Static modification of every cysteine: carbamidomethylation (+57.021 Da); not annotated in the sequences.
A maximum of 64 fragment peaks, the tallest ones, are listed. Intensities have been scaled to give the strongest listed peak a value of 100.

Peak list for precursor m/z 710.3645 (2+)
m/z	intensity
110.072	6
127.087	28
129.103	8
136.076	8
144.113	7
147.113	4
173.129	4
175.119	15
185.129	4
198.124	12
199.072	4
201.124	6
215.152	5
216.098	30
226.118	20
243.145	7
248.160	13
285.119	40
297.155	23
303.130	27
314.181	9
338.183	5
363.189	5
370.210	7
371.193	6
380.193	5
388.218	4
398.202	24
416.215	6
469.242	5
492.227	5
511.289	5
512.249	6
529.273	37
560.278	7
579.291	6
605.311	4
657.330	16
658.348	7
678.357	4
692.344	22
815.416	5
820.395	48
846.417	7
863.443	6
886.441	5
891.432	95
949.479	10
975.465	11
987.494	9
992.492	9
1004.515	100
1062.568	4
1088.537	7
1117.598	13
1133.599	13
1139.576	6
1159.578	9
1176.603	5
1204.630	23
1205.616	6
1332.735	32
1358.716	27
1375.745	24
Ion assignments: y8+ 1004.515, y7+ 891.432, y6+ 820.395, b3-H2O+ 285.119, y4+ 529.273, b2+ 216.098, b3+ 303.130, b4-H2O+ 398.202, y10+ 1204.630, int QP 226.118, y5+ 657.330, y1+ 175.119, y9+ 1117.598, int QP-CO 198.124, y8-NH3+ 987.494, Imm-Y 136.076, y4-NH3+ 512.249, b4+ 416.215, int SI 201.124, b5-H2O+ 511.289, int SI-CO 173.129, b2-NH3+ 199.072, int IA 185.129, a4+ 388.218
Possible sequences: {"TNSIIAYQPQER": "confident"}
Theoretical neutral mass: 1418.7154 Da
Mass error: -0.7 ppm
Explained intensity: 59%
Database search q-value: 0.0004
From protein: Fimbrial assembly protein PilQ (pilQ, P34750)
Observed mass: 1418.714 Da
Residues whose order the peaks leave open: T1-N2, P9-E11

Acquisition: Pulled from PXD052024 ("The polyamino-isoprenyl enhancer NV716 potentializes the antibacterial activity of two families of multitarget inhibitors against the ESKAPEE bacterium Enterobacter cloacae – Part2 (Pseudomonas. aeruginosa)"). Taxon: Pseudomonas aeruginosa BWHPSA046. Recorded for this sample: strain: PAO1; material: total cell lysate; extract: streptavidin enrichment of desthiobiotin-clicked proteins. Proteins were proteolysed with trypsin. Note that the instrument was Q Exactive Plus. Charge deconvolution was applied to those fragments whose charge was readable.